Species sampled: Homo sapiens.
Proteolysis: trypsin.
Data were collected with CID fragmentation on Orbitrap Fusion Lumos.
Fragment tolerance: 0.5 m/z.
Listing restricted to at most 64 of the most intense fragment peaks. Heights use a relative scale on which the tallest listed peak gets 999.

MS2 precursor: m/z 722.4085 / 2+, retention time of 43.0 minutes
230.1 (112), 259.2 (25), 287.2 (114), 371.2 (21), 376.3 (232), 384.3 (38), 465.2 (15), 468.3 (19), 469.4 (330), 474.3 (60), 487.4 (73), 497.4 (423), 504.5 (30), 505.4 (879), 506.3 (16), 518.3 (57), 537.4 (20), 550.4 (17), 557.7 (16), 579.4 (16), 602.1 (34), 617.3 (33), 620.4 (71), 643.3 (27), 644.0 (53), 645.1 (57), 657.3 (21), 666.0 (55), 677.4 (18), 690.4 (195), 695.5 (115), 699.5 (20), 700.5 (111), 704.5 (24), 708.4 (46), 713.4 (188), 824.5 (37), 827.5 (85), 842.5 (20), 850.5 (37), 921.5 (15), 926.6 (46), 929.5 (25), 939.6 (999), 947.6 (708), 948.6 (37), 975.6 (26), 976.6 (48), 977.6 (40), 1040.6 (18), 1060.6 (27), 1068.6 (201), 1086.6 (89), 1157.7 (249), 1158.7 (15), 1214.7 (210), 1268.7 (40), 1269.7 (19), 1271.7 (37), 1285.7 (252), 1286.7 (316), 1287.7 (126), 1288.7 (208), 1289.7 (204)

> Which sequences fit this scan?
[+229.1629]-GPLPETDEK[+229.1629]
P(correct): 98%

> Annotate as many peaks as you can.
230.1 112 ?
259.2 25 a1
287.2 114 b1
371.2 21 ?
376.3 232 y1
384.3 38 b2
465.2 15 ?
468.3 19 ?
469.4 330 a3
474.3 60 y6(2+)
487.4 73 y2-H2O
497.4 423 b3
504.5 30 ?
505.4 879 y2
506.3 16 y2+i
518.3 57 ?
537.4 20 ?
550.4 17 ?
557.7 16 ?
579.4 16 ?
602.1 34 ?
617.3 33 ?
620.4 71 y3
643.3 27 ?
644.0 53 ?
645.1 57 ?
657.3 21 ?
666.0 55 ?
677.4 18 ?
690.4 195 ?
695.5 115 a5
699.5 20 ?
700.5 111 ?
704.5 24 y4-NH3
708.4 46 ?
713.4 188 parent-H2O(2+)
824.5 37 b6
827.5 85 ?
842.5 20 ?
850.5 37 y5
921.5 15 ?
926.6 46 ?
929.5 25 y6-H2O
939.6 999 b7
947.6 708 y6
948.6 37 y6+i
975.6 26 ?
976.6 48 ?
977.6 40 ?
1040.6 18 ?
1060.6 27 y7
1068.6 201 b8
1086.6 89 ?
1157.7 249 y8
1158.7 15 y8+i
1214.7 210 ?
1268.7 40 ?
1269.7 19 ?
1271.7 37 ?
1285.7 252 ?
1286.7 316 ?
1287.7 126 ?
1288.7 208 ?
1289.7 204 ?

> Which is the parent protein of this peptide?
Protein FRA10AC1 (FRA10AC1, Q70Z53), residues 292 to 300.